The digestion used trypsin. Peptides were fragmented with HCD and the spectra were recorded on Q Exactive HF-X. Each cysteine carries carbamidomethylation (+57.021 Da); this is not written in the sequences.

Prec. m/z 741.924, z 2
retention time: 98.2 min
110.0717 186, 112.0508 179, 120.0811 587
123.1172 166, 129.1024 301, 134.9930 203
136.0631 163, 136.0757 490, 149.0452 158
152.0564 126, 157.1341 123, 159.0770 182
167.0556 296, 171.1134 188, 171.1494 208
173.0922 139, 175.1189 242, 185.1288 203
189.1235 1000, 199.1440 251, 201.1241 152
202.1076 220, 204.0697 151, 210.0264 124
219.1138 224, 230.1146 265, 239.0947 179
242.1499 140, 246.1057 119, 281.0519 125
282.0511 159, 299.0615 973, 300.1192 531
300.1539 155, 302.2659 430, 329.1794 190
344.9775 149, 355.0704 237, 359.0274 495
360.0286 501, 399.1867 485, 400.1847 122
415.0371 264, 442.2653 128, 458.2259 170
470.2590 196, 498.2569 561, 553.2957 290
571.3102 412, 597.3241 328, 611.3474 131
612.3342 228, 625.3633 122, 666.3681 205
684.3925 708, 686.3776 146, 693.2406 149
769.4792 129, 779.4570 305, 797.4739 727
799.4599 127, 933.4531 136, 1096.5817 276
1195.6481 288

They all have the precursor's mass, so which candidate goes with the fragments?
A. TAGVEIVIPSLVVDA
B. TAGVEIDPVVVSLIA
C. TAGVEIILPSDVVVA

TAGVEIILPSDVVVA (C).

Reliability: 0.99
Fragment assignments:
* 189.1235 = y2
* 686.3776 = y7
* 799.4599 = y8
* 173.0922 = b2
* 230.1146 = b3
* 329.1794 = b4
* 458.2259 = b5
* 571.3102 = b6
* 684.3925 = b7
* 797.4739 = b8
* 1096.5817 = b11
* 1195.6481 = b12
* 171.1134 = y2-H2O
* 553.2957 = b6-H2O
* 779.4570 = b8-H2O
* 769.4792 = a8
* 300.1192 = int PSD
* 399.1867 = int PSDV
* 498.2569 = int PSDVV
* 597.3241 = int PSDVVV